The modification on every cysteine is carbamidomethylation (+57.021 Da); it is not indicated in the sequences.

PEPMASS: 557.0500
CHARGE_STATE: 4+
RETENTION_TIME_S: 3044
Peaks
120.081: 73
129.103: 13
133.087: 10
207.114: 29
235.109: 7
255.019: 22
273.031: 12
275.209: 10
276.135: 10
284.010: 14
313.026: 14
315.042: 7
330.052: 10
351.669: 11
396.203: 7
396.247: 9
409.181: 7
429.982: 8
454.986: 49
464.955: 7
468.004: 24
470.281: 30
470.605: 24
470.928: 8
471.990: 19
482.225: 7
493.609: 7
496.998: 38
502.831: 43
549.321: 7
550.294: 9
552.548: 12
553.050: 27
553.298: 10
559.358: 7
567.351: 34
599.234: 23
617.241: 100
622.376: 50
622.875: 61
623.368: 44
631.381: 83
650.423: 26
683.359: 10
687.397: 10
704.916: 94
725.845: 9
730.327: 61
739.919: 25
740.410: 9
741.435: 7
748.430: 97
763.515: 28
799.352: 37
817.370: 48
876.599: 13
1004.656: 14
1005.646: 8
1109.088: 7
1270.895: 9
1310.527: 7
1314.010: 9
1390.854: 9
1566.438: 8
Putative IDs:
1) DKEDELSFQEGAIIYVIKK 99%
Mods: none
Elemental formula: C101H161N23O33
Calculated mass: 2224.1627 Da
Neutral mass: 2224.171 Da
Residues the ladder does not order: D1-E5, G11-A12, Y15-I17
Fragment ions:
imm(F) 120.081
y1-H2O 129.103
internal SF-CO 207.114
internal SF 235.109
y2 275.209
internal FQ 276.135
b7 2+ 409.181
y12 3+ 470.281
y9 2+ 502.831
prec-H2O 4+ 552.548
y10 2+ 567.351
b5-H2O 599.234
b5 617.241
y11-H2O 2+ 622.376
y11-NH3 2+ 622.875
y11 2+ 631.381
y5 650.423
y12 2+ 704.916
b6 730.327
y13-NH3 2+ 739.919
y13 2+ 748.430
y6 763.515
b7-H2O 799.352
b7 817.370
y7 876.599
y9 1004.656

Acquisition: In terms of species, the sample is from Homo sapiens. Enzymatic digestion was performed using trypsin. Fragmentation: HCD.